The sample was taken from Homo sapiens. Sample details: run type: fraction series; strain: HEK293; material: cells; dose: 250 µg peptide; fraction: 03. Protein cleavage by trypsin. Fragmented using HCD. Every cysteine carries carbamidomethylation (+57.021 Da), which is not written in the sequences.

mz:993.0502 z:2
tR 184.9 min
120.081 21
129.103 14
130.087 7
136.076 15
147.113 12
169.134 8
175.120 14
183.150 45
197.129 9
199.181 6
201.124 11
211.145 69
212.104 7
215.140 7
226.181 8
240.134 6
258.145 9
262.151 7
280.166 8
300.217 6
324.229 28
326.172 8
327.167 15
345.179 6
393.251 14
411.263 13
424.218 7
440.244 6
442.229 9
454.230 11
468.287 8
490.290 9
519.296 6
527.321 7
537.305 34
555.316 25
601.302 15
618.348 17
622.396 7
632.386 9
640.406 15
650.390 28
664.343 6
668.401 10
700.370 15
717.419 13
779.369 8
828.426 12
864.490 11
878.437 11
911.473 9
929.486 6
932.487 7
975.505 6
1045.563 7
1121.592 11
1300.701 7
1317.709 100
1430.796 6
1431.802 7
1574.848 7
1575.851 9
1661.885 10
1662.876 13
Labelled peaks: y1 147.113; y4 490.290; y5 618.348; y6 717.419; y7 864.490; y9 1121.592; y11 1317.709; y12 1430.796; y14 1574.848; y15 1661.885; b2 211.145; b3 324.229; b4 411.263; b5 468.287; b6 555.316; b7 668.401; y1-H2O 129.103; y1-NH3 130.087; y2-H2O 258.145; b4-H2O 393.251; b6-H2O 537.305; b7-H2O 650.390; a2 183.150; a6 527.321; a7 640.406; int. PV-CO 169.134; int. PV 197.129; int. LS 201.124; int. TL 215.140; int. PVE 326.172; int. LSGS 345.179; int. PVEQ 454.230; int. PVEQF 601.302; int. PVEQFV 700.370; Imm-F 120.081; y12 isotope 1431.802; y14 isotope 1575.851; y15 isotope 1662.876
Rank 1: PLLSGSIPVEQFVQTLEK
Posterior probability: 99%
PTMs: none
Calculated mass: 1984.0881 Da
Error: -1.1 ppm
Matched intensity: 75%
Protein: Integrator complex subunit 9 (INTS9, Q9NV88)
Protein's organism: Homo sapiens
Order not shown by the fragments: P1-L2, P8-V9, E10-Q11, T15-E17